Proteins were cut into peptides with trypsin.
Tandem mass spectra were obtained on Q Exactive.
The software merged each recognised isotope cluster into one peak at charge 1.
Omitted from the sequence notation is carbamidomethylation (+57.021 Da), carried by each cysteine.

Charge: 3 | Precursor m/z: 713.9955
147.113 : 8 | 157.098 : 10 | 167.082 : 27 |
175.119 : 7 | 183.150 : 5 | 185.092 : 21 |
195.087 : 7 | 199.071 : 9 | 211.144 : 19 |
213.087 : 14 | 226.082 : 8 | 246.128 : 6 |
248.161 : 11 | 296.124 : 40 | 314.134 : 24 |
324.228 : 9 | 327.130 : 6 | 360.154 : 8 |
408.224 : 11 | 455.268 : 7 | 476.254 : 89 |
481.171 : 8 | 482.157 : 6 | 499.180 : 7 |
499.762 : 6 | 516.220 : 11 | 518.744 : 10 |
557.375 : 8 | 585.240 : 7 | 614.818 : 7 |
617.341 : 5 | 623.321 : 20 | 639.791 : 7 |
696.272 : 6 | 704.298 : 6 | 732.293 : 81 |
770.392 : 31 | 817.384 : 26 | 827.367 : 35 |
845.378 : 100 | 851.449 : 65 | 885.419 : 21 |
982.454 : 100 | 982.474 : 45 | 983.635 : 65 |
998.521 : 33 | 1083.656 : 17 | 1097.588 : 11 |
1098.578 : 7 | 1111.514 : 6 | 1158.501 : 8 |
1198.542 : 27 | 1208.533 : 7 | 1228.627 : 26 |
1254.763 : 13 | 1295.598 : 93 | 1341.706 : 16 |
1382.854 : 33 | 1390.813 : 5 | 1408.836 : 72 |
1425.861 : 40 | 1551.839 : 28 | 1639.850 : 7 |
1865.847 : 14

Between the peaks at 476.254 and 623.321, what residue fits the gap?
The spacing of 147.067 matches phenylalanine (F), whose residue mass is 147.068.

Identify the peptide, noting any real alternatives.
GHGTYSEIPSEPDFFPMTK (prob. 99%)

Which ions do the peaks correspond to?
{"147.113": "y1", "248.161": "y2", "476.254": "y4", "623.321": "y5", "770.392": "y6", "885.419": "y7", "982.474": "y8", "1111.514": "y9", "1198.542": "y10", "1295.598": "y11", "195.087": "b2", "516.220": "b5", "732.293": "b7", "845.378": "b8", "1158.501": "b11", "639.791": "y11-NH3(2+)", "585.240": "b6-H2O", "827.367": "b8-H2O", "704.298": "a7", "817.384": "a8", "157.098": "internal PS-CO", "167.082": "internal PS-H2O", "183.150": "internal IP-CO", "185.092": "internal PS", "211.144": "internal IP", "213.087": "internal PD", "296.124": "internal PSE-H2O", "314.134": "internal PSE", "360.154": "internal PDF"}